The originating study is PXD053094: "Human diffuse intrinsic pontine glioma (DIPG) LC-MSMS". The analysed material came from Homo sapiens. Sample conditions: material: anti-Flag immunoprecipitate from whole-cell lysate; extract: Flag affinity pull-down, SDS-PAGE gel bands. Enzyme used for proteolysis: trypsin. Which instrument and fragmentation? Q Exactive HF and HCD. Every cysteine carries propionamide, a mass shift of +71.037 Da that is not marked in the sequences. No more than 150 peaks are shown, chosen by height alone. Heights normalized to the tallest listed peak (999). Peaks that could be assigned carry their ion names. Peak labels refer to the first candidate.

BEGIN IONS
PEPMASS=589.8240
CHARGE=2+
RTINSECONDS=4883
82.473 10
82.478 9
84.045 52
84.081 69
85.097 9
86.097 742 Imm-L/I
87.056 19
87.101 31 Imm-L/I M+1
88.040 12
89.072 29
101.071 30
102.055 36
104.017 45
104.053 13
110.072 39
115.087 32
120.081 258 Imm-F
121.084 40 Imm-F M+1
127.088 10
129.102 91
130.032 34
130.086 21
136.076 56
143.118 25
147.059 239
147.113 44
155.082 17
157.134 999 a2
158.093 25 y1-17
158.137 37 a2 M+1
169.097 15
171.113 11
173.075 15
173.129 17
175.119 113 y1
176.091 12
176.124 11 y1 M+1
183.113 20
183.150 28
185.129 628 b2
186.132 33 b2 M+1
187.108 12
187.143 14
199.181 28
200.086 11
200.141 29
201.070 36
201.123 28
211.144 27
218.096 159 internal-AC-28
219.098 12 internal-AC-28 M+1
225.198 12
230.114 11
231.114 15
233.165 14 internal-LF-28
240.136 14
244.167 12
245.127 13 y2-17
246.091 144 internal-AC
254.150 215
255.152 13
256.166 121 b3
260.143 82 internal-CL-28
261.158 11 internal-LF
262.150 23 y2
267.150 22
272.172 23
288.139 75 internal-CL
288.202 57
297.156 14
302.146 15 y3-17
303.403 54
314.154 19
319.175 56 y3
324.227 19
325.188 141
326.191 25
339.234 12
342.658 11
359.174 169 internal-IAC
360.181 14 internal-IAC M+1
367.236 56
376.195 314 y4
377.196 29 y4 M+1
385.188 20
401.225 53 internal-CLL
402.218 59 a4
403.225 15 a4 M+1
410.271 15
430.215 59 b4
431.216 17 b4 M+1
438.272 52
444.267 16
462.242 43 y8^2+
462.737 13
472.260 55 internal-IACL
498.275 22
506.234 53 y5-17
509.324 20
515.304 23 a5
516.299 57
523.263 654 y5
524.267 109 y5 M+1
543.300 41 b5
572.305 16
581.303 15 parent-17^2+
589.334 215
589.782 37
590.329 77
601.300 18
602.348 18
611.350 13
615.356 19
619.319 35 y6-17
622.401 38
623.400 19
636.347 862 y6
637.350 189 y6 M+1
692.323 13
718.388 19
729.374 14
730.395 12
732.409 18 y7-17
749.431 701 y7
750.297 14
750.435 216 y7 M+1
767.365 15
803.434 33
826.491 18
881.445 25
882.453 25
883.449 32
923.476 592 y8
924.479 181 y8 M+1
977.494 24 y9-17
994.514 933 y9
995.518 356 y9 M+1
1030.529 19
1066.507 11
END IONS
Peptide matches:
#1 AIACLLFGGSR [firm]
Mods: only the fixed ones
Formula: C52H87N15O14S
Theoretical neutral mass: 1177.6278 Da
Error: +4.8 ppm
Matched intensity: 76%
Backbone bonds with an ion: 9 of 10
Protein match: DNA replication licensing factor MCM5 (MCM5, P33992)
Species: Homo sapiens
Precursor neutral mass: 1177.633 Da